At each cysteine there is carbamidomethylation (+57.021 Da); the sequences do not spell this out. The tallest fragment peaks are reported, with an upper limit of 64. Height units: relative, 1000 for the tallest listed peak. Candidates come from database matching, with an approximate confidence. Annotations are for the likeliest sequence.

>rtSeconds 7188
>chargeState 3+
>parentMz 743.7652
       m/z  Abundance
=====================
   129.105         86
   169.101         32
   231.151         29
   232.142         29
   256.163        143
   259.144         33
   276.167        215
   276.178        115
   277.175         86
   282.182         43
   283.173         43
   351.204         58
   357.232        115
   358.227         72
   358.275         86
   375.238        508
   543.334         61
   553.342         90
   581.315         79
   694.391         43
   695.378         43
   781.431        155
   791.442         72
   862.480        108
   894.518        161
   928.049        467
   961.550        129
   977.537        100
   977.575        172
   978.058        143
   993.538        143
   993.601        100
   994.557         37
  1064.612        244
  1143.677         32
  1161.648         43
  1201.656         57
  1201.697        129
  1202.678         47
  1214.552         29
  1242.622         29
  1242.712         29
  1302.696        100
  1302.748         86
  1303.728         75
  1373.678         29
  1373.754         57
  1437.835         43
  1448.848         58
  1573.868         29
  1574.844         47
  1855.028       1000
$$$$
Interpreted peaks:
mz,ion
232.142,y2
581.315,y5
694.391,y6
781.431,y7
894.518,y8
1064.612,y10
1201.656,y11
1302.696,y12
1373.754,y13
1573.868,y15
1855.028,y18
977.575,y19 2+
276.167,b2
375.238,b3
543.334,b5
1448.848,b14
259.144,b2-NH3
357.232,b3-H2O
282.182,internal PAI
Leading candidate: FKVPAISLATHAVLSLYSVGR
Est. probability: 99%
Next best: none
Modifications: none
Error: +2.5 ppm
Intensity explained: 53%
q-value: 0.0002
Taxon: Fasciola hepatica
Measured neutral mass: 2228.274 Da

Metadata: organism=Fasciola hepatica. Recorded for this sample: material: extracellular vesicles from excretory-secretory products; time: adult stage, 5 h culture; extract: gravity flow dialysis isolation. Cleaved with trypsin.